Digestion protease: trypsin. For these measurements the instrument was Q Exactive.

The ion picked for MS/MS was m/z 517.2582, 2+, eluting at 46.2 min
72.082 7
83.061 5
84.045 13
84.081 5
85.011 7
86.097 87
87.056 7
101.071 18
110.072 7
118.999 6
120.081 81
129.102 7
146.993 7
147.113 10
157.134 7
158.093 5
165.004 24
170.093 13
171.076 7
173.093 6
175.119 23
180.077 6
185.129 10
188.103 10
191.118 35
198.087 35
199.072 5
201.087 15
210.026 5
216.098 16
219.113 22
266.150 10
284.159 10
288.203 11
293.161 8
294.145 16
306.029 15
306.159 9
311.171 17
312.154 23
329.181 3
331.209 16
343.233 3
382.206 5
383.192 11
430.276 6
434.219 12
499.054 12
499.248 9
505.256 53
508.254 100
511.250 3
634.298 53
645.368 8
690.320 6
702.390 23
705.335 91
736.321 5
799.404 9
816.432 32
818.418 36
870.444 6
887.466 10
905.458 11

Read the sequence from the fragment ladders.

A neutral mass of 1032.502 Da follows from the precursor at m/z 517.2582 with charge 2+.

y series, reading in from the C-terminus, initial value water plus a proton (19.018):
y1 175.119: +156.101 = R
y2 306.159: +131.040 = M
y3 434.219: +128.060 = Q
y4 505.256: +71.037 = A
y5 634.298: +129.042 = E
y6 705.335: +71.037 = A
y7 818.418: +113.083 = L/I
y8 905.458: +87.040 = S
Going from the last y ion to the whole peptide (MH+): 128.05 = Q

Here is the b series, read from the N-terminus and starting from a proton (1.007):
b2 216.098: +215.091 = perhaps N + T, or Q + S (order unknown)
b3 329.181: +113.083 = L/I

So the match is QSIAEAQMR, and its mass works out to 1032.502 Da. The steps do not tell L from I, so the letters chosen there are not shown by the ladders.

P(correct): 0.99
Ions assigned: 175.119 (y1), 306.159 (y2), 434.219 (y3), 505.256 (y4), 634.298 (y5), 705.335 (y6), 818.418 (y7), 905.458 (y8), 216.098 (b2), 329.181 (b3), 158.093 (y1-NH3), 198.087 (b2-H2O), 199.072 (b2-NH3), 311.171 (b3-H2O), 312.154 (b3-NH3), 382.206 (b4-H2O), 383.192 (b4-NH3), 511.250 (b5-H2O), 101.071 (a1), 188.103 (a2), 508.254 (parent-H2O 2+), 157.134 (internal IA-CO), 173.093 (internal AE-CO), 185.129 (internal IA), 201.087 (internal AE), 84.045 (imm(E-H2O)), 86.097 (imm(L/I))
Another precursor seems to contribute: FANGQSVGVR, 2+, precursor 517.77. Ions: 219.113 (b2), 331.209 (y3), 430.276 (y4), 645.368 (y6), 702.390 (y7), 816.432 (y8), 887.466 (y9)